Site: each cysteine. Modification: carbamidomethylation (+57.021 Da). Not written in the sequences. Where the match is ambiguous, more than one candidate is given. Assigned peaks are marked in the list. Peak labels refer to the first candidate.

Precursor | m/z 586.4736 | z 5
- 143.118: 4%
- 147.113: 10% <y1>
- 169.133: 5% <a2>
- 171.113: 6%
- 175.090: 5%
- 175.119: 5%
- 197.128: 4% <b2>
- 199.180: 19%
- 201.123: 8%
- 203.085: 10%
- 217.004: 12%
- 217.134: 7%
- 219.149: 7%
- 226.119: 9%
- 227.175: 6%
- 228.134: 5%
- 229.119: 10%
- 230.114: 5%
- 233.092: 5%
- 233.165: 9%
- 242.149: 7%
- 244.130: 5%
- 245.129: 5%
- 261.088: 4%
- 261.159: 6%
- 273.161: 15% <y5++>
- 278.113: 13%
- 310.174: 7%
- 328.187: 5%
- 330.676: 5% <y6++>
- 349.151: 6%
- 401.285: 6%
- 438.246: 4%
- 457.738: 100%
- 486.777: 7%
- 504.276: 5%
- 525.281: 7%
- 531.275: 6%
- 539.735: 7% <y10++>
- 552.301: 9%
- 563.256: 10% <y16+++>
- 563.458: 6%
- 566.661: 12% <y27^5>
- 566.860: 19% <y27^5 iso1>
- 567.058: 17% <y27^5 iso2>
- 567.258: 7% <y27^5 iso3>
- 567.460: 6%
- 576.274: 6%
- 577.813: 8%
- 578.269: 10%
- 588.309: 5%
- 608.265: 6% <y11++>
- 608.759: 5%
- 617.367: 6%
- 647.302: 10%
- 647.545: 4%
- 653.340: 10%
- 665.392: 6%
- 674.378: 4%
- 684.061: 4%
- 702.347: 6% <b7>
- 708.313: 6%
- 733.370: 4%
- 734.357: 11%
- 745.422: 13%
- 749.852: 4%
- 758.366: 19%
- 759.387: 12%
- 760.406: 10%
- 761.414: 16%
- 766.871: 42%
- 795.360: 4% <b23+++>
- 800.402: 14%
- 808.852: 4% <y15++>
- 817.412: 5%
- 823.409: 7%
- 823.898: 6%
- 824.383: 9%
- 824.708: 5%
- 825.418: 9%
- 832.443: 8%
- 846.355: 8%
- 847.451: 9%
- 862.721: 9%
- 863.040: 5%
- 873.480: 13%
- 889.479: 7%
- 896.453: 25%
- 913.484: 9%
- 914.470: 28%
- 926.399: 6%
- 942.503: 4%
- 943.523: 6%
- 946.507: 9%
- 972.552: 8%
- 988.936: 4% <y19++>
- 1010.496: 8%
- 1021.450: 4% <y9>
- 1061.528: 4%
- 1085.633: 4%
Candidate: VPFDAATLHTSTAMAAQHGMDDDGRGQK
Reliability: 0.90
Also possible: -
PTMs: none | Calculated monoisotopic mass: 2927.3290 Da | Bond coverage: 12 of 27 | Species: Bos taurus
Further peaks fit a co-eluting peptide: YNACILEYK (2+, m/z 587.28): b2 278.113, y2 310.174, b3 349.151, y4 552.301, y5 665.392, y6 825.418, y7 896.453, y8 1010.496

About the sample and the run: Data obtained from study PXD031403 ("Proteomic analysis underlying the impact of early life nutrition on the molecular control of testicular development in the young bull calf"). The sample analysed here came from Bos taurus. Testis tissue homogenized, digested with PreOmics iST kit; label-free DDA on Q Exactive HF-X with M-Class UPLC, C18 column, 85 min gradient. Sample conditions: material: testes parenchyma. Protease used: trypsin. Precursors were fragmented using HCD.